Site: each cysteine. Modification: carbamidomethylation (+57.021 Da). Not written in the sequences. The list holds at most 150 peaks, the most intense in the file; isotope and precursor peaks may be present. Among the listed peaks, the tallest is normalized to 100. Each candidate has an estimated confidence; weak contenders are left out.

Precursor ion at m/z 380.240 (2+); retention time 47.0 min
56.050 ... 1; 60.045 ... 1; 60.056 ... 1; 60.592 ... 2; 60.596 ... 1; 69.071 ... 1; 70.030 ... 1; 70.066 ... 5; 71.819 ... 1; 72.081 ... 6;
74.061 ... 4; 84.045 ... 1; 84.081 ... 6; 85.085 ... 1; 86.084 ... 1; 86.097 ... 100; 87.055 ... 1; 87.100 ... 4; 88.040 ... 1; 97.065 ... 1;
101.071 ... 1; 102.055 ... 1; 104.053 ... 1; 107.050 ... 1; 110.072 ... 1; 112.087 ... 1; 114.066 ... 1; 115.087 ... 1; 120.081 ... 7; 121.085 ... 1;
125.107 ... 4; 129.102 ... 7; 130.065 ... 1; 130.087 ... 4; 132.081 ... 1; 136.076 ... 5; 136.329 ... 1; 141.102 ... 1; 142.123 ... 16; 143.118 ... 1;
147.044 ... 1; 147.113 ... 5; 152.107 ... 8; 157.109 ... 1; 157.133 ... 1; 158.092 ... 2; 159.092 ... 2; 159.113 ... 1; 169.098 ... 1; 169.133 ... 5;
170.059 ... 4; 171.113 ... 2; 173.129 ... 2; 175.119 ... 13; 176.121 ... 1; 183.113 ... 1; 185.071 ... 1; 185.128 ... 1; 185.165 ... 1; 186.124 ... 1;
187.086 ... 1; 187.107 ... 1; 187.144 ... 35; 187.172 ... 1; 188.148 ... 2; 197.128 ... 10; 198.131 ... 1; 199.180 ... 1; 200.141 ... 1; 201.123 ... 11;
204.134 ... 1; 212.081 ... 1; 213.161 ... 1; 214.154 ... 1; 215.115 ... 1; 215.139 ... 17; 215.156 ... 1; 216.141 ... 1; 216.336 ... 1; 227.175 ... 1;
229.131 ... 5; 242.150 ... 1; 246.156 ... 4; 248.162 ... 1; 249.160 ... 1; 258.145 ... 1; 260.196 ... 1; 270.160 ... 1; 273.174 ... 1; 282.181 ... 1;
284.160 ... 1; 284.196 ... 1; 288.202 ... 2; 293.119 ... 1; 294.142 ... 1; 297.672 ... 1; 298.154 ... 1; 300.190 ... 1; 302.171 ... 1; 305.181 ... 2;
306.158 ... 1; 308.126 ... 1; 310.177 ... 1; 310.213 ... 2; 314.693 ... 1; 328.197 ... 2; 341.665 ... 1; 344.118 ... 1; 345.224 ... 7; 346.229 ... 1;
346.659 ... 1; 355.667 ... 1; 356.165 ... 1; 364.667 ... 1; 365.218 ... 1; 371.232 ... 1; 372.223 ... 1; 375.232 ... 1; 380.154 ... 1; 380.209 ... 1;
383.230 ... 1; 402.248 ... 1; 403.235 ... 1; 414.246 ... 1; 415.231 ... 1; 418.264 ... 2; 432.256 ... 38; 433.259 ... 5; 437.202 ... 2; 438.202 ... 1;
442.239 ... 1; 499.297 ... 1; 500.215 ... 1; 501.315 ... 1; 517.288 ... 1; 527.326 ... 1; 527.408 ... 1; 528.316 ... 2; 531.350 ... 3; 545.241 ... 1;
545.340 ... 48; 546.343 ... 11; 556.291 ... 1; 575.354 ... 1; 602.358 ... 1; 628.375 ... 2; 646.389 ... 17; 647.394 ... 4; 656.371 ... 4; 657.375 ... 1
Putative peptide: LTLSVAR
Match confidence: 99%
Modifications: none; Formula: C33H62N10O10; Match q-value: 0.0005; Protein match: Six-hairpin glycosidase (PBR_1230, D8DV30); Protein positions: 385-391; Order not shown by the fragments: none
Explained peaks: 60.05 (imm(S)), 72.08 (imm(V)), 74.06 (imm(T)), 86.10 (imm(L/I)), 87.10 (imm(L/I) isotope), 112.09 (imm(R-NH3)), 143.12 (internal-VA-CO), 157.11 (y1-H2O), 158.09 (y1-NH3), 159.11 (internal-SV-CO), 169.10 (internal-SV-H2O), 171.11 (internal-VA), 173.13 (internal-LS-CO), 175.12 (y1), 176.12 (y1 isotope), 183.11 (internal-LS-H2O), 187.11 (internal-SV), 187.14 (a2), 188.15 (a2 isotope), 197.13 (b2-H2O), 198.13 (b2-H2O isotope), 201.12 (internal-LS), 215.14 (b2), 216.14 (b2 isotope), 229.13 (y2-NH3), 246.16 (y2), 258.15 (internal-SVA), 273.17 (y5^2), 282.18 (internal-LSV-H2O), 284.16 (internal-TLS-H2O), 300.19 (internal-LSV), 302.17 (internal-TLS), 310.21 (b3-H2O), 314.69 (y6-H2O^2), 328.20 (y3-NH3), 345.22 (y3), 346.23 (y3 isotope), 371.23 (precursor-H2O^2), 414.25 (y4-H2O), 415.23 (y4-NH3), 432.26 (y4), 433.26 (y4 isotope), 527.33 (y5-H2O), 528.32 (y5-NH3), 545.34 (y5), 546.34 (y5 isotope), 628.38 (y6-H2O), 646.39 (y6), 647.39 (y6 isotope)

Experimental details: Organism(s): Segatella baroniae B14. Experimental condition: strain: B14; material: cells; medium: M2-B. The enzyme used for digestion was trypsin. Spectra were acquired by HCD fragmentation; the instrument was Q Exactive HF.